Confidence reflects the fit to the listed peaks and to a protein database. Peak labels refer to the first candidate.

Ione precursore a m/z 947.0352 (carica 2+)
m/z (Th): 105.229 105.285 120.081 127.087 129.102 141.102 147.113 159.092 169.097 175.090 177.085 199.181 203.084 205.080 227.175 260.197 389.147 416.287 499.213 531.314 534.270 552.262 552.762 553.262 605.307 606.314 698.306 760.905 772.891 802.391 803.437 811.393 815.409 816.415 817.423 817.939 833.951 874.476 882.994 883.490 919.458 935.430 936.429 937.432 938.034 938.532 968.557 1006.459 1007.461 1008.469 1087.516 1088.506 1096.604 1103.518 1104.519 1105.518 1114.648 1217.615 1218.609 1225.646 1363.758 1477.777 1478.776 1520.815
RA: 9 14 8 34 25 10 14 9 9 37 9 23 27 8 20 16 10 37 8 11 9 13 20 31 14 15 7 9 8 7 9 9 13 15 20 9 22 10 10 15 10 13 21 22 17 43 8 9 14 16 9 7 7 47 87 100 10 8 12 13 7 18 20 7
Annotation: 416.287 -> y4; 129.102 -> y1-H2O; 199.181 -> a2; 833.951 -> y14++; 227.175 -> b2; 1478.776 -> b12 isotope; 1477.777 -> b12; 938.034 -> p-H2O++; 260.197 -> y2; 147.113 -> y1; 531.314 -> y5; 1114.648 -> y10; 120.081 -> F immonium
Proposed sequence: LIFNYQGERLKDGVLK
Posterior probability: 0.90
PTMs: none
Calculated monoisotopic mass: 1892.0520 Da
Stretches of unproven order: F3-Q6, G7-K11, G13-V14
Another precursor seems to contribute: AMADANKIKWQTEMLPAGGTDAGAMQK, 3+, precursor 945.46. Ions: 203.084 -> b2; 389.147 -> b4; 534.270 -> y5; 605.307 -> y6; 815.409 -> b8; 935.430 -> y10; 1006.459 -> y11; 1103.518 -> y12

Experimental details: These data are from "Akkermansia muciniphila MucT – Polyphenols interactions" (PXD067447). Biological source: Akkermansia muciniphila ATCC BAA-835. Sample details: strain: MucT (ATCC BAA-835); material: cells; medium: basal medium; treatment: vehicle control; time: 12 h. Proteolysis was carried out with trypsin. How were the spectra acquired? On Orbitrap Exploris 480, using HCD.